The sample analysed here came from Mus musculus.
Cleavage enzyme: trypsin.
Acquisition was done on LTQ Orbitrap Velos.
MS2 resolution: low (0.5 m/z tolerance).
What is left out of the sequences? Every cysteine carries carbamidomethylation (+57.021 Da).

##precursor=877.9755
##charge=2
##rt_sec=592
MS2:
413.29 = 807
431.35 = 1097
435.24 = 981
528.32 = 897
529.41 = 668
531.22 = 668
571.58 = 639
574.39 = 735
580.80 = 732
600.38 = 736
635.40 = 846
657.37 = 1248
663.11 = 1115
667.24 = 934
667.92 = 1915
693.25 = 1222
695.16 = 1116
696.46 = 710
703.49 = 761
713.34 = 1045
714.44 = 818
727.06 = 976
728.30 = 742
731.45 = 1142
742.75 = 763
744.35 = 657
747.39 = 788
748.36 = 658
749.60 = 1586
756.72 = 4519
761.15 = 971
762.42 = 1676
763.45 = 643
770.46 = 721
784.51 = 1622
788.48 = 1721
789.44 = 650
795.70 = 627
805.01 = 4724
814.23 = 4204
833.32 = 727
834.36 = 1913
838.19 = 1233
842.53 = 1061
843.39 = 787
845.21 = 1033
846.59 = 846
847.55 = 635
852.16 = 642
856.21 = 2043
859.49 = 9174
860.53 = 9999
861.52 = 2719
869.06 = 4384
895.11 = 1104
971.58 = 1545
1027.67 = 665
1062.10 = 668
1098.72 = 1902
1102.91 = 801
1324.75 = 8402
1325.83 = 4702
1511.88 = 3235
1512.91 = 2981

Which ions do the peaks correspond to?
y_6 at 574.39, y_8 at 784.51, y_10 at 1027.67, y_11 at 1098.72, y_13 at 1324.75, y_13++ at 663.11, y_14++ at 727.06, y_15++ at 770.46, y_16++ at 814.23, y_17++ at 842.53, b_5 at 431.35, b_6 at 528.32, b_7 at 657.37, b_10 at 971.58, b_16 at 1511.88, b_16++ at 756.72, b_5-H2O at 413.29, b_17++ or y_16-H2O++ at 805.01, prec-H2O++ at 869.06, y_13 13C at 1325.83, b_16 13C at 1512.91

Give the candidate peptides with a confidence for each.
AGSSKPEASRPLTTGAPK
How sure: 99%

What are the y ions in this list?
y6, y8, y10, y11, y13, y14, y15, y16 and y17.

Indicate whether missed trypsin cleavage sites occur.
Count: 0.